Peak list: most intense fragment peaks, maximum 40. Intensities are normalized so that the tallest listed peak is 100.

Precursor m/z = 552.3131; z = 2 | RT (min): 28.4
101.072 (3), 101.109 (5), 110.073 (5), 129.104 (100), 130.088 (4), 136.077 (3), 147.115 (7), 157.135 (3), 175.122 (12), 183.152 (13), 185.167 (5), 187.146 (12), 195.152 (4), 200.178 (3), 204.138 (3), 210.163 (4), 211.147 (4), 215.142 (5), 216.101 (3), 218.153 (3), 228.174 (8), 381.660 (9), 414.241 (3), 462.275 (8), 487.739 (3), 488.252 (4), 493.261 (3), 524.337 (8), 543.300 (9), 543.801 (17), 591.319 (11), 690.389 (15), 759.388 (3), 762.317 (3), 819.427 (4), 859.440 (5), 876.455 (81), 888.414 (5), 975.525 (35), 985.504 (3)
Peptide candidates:
1. KVGEVESISR [0.99]
Modified residues: none; Formula: C46H82N14O17; Calculated mass: 1102.5982 Da; Share of listed intensity explained: 48%; Bond coverage: 7 of 9; Measured neutral mass: 1102.612 Da
Fragment matches:
m/z 101.109: a(1)
m/z 175.122: y(1)
m/z 200.178: a(2)
m/z 210.163: b(2)-H2O
m/z 211.147: b(2)-NH3
m/z 228.174: b(2)
m/z 414.241: b(4)
m/z 462.275: y(4)
m/z 543.801: parent-NH3²⁺
m/z 591.319: y(5)
m/z 690.389: y(6)
m/z 819.427: y(7)
m/z 876.455: y(8)
m/z 975.525: y(9)

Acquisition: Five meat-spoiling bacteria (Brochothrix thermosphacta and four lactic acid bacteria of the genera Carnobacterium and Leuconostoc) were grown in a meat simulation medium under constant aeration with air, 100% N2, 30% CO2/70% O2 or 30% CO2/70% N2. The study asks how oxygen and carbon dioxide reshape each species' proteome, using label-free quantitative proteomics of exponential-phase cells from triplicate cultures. Proteolysis was carried out with trypsin. Spectra were acquired by HCD fragmentation; the instrument was Q Exactive HF-X.